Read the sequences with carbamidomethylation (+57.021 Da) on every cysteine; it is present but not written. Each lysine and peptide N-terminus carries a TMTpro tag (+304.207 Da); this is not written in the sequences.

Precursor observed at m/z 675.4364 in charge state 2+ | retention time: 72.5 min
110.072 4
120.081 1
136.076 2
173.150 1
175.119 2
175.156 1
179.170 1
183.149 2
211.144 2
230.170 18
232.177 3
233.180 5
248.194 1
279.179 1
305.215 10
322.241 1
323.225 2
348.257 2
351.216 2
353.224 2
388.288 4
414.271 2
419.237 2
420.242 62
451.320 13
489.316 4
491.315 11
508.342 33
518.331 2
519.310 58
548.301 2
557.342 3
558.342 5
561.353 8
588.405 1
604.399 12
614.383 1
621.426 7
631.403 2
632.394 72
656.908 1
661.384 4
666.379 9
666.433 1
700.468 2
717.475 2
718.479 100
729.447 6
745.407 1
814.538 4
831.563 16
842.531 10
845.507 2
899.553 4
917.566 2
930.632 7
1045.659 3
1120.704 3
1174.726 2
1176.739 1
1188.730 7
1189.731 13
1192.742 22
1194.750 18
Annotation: y4 (718.479); b3 (632.394); b1 (420.242); b2 (519.310); y2 (508.342); y5 (831.563); y1 (451.320); a3 (604.399); a2 (491.315); b5 (842.531); whole tag (305.215); y3 (621.426); y6 (930.632); b4 (729.447); b6 (899.553); y5-NH3 (814.538); y4-H2O (700.468); internal-LP-CO (183.149); internal-LP (211.144); prec-H2O++ (666.433); b3-H2O (614.383)
Candidates:
  DVLPLGK (0.99)
PTMs: only the fixed ones; Elemental formula: C50[13C]14H110N10[15N]4O16; Theoretical neutral mass: 1348.8575 Da; Bonds covered: 6 of 6; Protein match: Mini-chromosome maintenance complex-binding protein (MCMBP, Q9BTE3); Residues: 382-388; Neutral mass: 1348.858 Da

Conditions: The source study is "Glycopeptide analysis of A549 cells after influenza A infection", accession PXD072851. The digesting enzyme was trypsin. Fragmentation by HCD.